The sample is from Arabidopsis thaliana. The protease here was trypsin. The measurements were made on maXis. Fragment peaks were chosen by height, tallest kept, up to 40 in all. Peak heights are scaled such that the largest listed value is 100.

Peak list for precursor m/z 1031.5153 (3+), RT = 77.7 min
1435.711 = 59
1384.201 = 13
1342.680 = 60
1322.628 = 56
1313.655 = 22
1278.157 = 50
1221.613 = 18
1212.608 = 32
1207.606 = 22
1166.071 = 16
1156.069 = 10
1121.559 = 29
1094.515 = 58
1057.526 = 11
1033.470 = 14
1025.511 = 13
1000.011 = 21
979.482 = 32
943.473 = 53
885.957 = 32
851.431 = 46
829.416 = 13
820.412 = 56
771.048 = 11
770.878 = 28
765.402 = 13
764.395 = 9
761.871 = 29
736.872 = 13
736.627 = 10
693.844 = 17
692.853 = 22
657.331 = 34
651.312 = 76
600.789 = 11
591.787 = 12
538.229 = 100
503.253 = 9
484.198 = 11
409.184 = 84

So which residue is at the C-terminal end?
Arginine, i.e. R.

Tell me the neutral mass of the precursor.
Multiplying (m/z − 1.00728) by 3 gives a neutral mass of 3091.524 Da.

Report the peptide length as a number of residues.
Residue count: 28.

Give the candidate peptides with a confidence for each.
SHGMAPLYETLIASSVLDLDQSLLESM[+15.9949]R - 0.99

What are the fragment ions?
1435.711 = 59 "y12"
1384.201 = 13 "unassigned"
1342.680 = 60 "b25 2+"
1322.628 = 56 "y11"
1313.655 = 22 "b12"
1278.157 = 50 "b24 2+"
1221.613 = 18 "b23 2+"
1212.608 = 32 "b23-H2O 2+"
1207.606 = 22 "y10"
1166.071 = 16 "unassigned"
1156.069 = 10 "b22-H2O 2+"
1121.559 = 29 "b21 2+"
1094.515 = 58 "y9"
1057.526 = 11 "b20 2+"
1033.470 = 14 "unassigned"
1025.511 = 13 "p-H2O 3+"
1000.011 = 21 "b19 2+"
979.482 = 32 "y8"
943.473 = 53 "b18 2+"
885.957 = 32 "b17 2+"
851.431 = 46 "y7"
829.416 = 13 "b16 2+"
820.412 = 56 "b16-H2O 2+"
771.048 = 11 "unassigned"
770.878 = 28 "b15-H2O 2+"
765.402 = 13 "unassigned"
764.395 = 9 "y6"
761.871 = 29 "unassigned"
736.872 = 13 "unassigned"
736.627 = 10 "unassigned"
693.844 = 17 "unassigned"
692.853 = 22 "b13 2+"
657.331 = 34 "b12 2+"
651.312 = 76 "y5"
600.789 = 11 "b11 2+"
591.787 = 12 "b11-H2O 2+"
538.229 = 100 "y4"
503.253 = 9 "internal-PLYE"
484.198 = 11 "b5"
409.184 = 84 "y3"